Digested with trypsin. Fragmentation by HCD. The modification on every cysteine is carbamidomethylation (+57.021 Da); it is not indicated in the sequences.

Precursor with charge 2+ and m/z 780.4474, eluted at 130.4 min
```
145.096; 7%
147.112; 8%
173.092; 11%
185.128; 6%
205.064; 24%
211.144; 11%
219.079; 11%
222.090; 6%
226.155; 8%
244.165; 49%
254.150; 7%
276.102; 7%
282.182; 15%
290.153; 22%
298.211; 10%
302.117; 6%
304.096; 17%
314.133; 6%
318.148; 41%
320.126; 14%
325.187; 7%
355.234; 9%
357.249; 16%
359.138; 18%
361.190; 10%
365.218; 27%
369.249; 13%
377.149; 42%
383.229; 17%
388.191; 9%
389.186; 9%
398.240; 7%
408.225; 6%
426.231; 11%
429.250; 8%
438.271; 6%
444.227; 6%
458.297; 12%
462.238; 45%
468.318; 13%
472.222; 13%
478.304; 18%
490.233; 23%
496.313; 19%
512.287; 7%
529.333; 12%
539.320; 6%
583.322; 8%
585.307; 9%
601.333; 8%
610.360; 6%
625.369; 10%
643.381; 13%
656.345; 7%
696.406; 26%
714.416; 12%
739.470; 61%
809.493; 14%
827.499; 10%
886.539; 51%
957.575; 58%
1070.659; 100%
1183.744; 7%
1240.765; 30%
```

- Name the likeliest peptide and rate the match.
  TAM[Oxidation]GILAFPLATLPK (prob. 0.99)

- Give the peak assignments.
  * 145.096 = a2
* 147.112 = y1
* 173.092 = b2
* 185.128 = internal-LA
* 205.064 = internal-M[Oxidation]G
* 211.144 = internal-PL
* 219.079 = internal-AM[Oxidation]
* 226.155 = y2-H2O
* 244.165 = y2
* 276.102 = internal-AM[Oxidation]G
* 282.182 = internal-PLA
* 298.211 = internal-ILA
* 302.117 = b3-H2O
* 318.148 = internal-M[Oxidation]GI
* 320.126 = b3
* 355.234 = internal-GILA
* 357.249 = y3
* 359.138 = b4-H2O
* 377.149 = b4
* 383.229 = internal-PLAT
* 389.186 = internal-AM[Oxidation]GI
* 426.231 = b5-CH4SO
* 429.250 = internal-LAFP
* 458.297 = y4
* 462.238 = a5
* 472.222 = b5-H2O
* 490.233 = b5
* 496.313 = internal-PLATL
* 529.333 = y5
* 539.320 = b6-CH4SO
* 585.307 = b6-H2O
* 656.345 = b7-H2O
* 739.470 = y7
* 886.539 = y8
* 957.575 = y9
* 1070.659 = y10
* 1183.744 = y11
* 1240.765 = y12

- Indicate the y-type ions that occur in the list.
  y1, y2, y3, y4, y5, y7, y8, y9, y10, y11 and y12.

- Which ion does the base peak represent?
  m/z 1070.659: y10, the last 10 residues (LAFPLATLPK), charge 1+.

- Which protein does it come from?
  Selenide, water dikinase (selD, Q6MK42, Bdellovibrio bacteriovorus), residues 101 to 115.

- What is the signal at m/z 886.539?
  At m/z 886.539: y8, corresponding to the last 8 residues (FPLATLPK), charge 1+.